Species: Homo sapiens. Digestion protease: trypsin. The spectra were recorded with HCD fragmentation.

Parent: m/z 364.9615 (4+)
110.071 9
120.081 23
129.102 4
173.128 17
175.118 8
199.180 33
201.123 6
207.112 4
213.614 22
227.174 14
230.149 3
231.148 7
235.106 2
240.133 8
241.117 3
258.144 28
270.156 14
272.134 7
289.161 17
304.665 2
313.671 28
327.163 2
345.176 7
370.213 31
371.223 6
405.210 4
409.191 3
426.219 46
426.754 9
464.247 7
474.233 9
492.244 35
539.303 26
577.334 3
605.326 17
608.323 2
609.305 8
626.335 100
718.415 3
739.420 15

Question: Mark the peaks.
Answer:
175.118	y1+ +R
289.161	y2+ +N
426.219	y3+ +H
213.614	y3++
539.303	y4+ +L
270.156	y4++
626.335	y5+ +S
313.671	y5++
739.420	y6+ +L
370.213	y6++
426.754	y7++ +L
258.144	b2+ +KE
345.176	b3+ +S
492.244	b4+ +F
605.326	b5+ +L
718.415	b6+ +L
272.134	y2-NH3+
409.191	y3-NH3+
608.323	y5-H2O+
609.305	y5-NH3+
304.665	y5-H2O++
240.133	b2-H2O+
241.117	b2-NH3+
327.163	b3-H2O+
474.233	b4-H2O+
230.149	a2+
464.247	a4+
577.334	a5+
173.128	internal-LS-CO
199.180	internal-LL-CO
201.123	internal-LS
207.112	internal-SF-CO
227.174	internal-LL
235.106	internal-SF
110.071	immonium H
120.081	immonium F

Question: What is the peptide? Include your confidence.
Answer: KESFLLLSLHNR, 99%

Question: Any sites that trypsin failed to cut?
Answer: 1, on the C-terminal side of K1.

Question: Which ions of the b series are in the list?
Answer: b2, b3, b4, b5 and b6.

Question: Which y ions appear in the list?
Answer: y1, y2, y3, y4, y5, y6 and y7.